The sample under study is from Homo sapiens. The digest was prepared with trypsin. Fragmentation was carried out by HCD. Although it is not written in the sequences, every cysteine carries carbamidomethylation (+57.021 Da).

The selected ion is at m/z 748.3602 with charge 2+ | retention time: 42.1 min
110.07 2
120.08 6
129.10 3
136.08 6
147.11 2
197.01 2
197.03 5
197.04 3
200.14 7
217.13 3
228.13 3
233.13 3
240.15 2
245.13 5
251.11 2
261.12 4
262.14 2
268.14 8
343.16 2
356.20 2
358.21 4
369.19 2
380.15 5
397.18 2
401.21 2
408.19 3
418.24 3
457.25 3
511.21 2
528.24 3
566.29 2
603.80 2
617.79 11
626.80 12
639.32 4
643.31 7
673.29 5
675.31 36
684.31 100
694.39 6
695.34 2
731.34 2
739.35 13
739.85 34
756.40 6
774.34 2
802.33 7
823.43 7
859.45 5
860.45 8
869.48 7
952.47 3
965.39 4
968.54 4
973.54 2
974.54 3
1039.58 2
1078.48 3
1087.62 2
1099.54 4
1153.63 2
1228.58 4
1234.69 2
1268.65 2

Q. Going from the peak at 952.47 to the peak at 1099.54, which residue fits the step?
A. Gap 147.07: phenylalanine (F), residue mass 147.07.

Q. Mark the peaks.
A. 147.11 (y1 +K), 262.14 (y2 +D), 418.24 (y3 +R), 694.39 (y5 +YI), 823.43 (y6 +E), 952.47 (y7 +E), 1099.54 (y8 +F), 1228.58 (y9 +E), 268.14 (b2 +(pyro)-QR), 397.18 (b3 +E), 673.29 (b5 +FE), 802.33 (b6 +E), 965.39 (b7 +Y), 1078.48 (b8 +I), 617.79 (b9++ +R), 675.31 (b10++ +D), 129.10 (y1-H2O), 401.21 (y3-NH3), 251.11 (b2-NH3), 380.15 (b3-NH3), 240.15 (a2), 369.19 (a3), 774.34 (a6), 739.35 (p-H2O++), 739.85 (p-NH3++), 120.08 (immonium F), 136.08 (immonium Y)

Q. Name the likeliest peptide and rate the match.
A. (pyro)-QREFEEYIRDK [secure, 99%]

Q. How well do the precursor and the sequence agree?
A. The expected m/z is 748.3624, making the error -3.0 ppm.